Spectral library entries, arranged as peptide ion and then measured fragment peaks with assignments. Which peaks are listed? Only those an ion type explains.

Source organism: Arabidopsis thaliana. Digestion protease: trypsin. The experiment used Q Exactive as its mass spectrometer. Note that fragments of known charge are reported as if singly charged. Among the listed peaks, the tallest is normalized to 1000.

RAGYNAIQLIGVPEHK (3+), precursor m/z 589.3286
136.0749; 62 [immonium Y] / 147.1114; 15 [y1] /
227.1017; 14 [int(PE)] / 242.1486; 57 [int(IQ)] /
266.1599; 76 [y2-H2O] / 284.1700; 170 [y2] /
317.1568; 70 [b6++] / 364.1590; 63 [int(PEH)] /
448.2283; 23 [b4] / 492.2538; 51 [y4-H2O] /
501.7863; 12 [y9-H2O++] / 510.2646; 762 [y4] /
562.2704; 290 [b5] / 605.3107; 206 [a6] /
609.3306; 37 [y5] / 633.3052; 1000 [b6] /
666.3524; 591 [y6] / 718.3964; 180 [a7] /
746.3904; 615 [b7] / 779.4359; 459 [y7] /
874.4470; 825 [b8] / 892.5223; 279 [y8] /
959.5350; 170 [a9] / 987.5300; 395 [b9] /
1003.5525; 133 [y9-NH3] / 1020.5778; 168 [y9] /
1157.6278; 26 [b11]
Posterior probability: 99%

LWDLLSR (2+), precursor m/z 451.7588
158.0918; 19 [y1-NH3] / 159.0910; 76 [immonium W] /
175.1183; 68 [y1] / 201.1225; 45 [int(LS)] /
229.1173; 44 [int(DL)] / 245.1234; 36 [y2-NH3] /
262.1501; 43 [y2] / 272.1745; 223 [a2] /
300.1693; 76 [b2] / 302.1128; 34 [int(WD)] /
358.2070; 32 [y3-NH3] / 375.2336; 82 [y3] /
415.1962; 59 [b3] / 488.3174; 303 [y4] /
585.3331; 15 [y5-H2O] / 586.3170; 19 [y5-NH3] /
603.3435; 1000 [y5] / 772.3961; 59 [y6-NH3] /
789.4226; 361 [y6]
Posterior probability: 99%

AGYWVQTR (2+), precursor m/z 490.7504
136.0750; 859 [immonium Y] / 159.0907; 286 [immonium W] /
175.1180; 65 [y1] / 404.2236; 161 [y3] /
503.2906; 759 [y4] / 689.3690; 1000 [y5] /
909.4520; 70 [y7]
Posterior probability: 99%